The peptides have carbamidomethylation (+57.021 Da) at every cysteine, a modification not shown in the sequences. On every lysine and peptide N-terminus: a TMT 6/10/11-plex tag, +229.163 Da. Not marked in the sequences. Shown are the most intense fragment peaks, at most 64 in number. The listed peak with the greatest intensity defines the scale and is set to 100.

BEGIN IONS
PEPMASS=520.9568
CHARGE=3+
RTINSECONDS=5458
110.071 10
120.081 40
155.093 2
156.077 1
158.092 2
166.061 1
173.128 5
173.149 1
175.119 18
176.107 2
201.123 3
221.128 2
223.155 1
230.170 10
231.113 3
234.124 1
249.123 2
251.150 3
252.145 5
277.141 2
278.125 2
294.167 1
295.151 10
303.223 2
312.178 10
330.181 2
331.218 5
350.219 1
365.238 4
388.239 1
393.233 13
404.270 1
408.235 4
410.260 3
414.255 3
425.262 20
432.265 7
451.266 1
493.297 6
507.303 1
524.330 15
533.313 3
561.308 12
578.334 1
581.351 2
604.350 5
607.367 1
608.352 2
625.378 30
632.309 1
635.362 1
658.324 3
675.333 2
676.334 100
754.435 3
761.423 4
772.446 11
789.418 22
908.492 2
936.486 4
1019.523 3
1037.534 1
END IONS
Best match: TTEDLFTVIHR
Match confidence: firm
Not ruled out: none
Molecular formula: C67[13C]4H114N17[15N]O21 | Theoretical neutral mass: 1559.8510 Da | Cleavages seen: 10 of 10 | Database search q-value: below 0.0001 | Species: Mus musculus | Observed mass: 1559.849 Da
Peak identities:
b4: 676.33
immonium F: 120.08
y5: 625.38
b5: 789.42
y3: 425.26
y1: 175.12
y4: 524.33
b3: 561.31
y6: 772.45
y2: 312.18
whole tag: 230.17
immonium H: 110.07
y2-NH3: 295.15
b2: 432.27
internal TV-CO: 173.13
b1: 331.22
a5: 761.42
y3-NH3: 408.24
b6: 936.49
internal IH: 251.15
b7-H2O: 1019.52
internal TV: 201.12
b4-H2O: 658.32
a3: 533.31
internal FT-H2O: 231.11
y6-H2O: 754.44
b2-H2O: 414.26
y5-NH3: 608.35
y1-NH3: 158.09
a6: 908.49
internal FT-CO: 221.13
internal FT: 249.12
a1: 303.22
y4-NH3: 507.30
y2-H2O: 294.17
b7: 1037.53
a2: 404.27
internal IH-CO: 223.16
internal VIH: 350.22
y5-H2O: 607.37
internal TVIH: 451.27

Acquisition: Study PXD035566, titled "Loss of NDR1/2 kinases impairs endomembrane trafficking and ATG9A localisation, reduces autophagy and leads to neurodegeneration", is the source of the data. This one is from Mus musculus. Recorded for this sample: strain: C57BL/6J background; material: hippocampus; time: postnatal day 20; extract: total proteome (phospho-enrichment flow-through), high-pH reversed-phase fraction; tmt mix: 5 control and 5 Ndr1/2 double knockout hippocampi; fraction: high-pH fraction 4. The enzyme used for digestion was trypsin. Setup: Orbitrap Eclipse, HCD.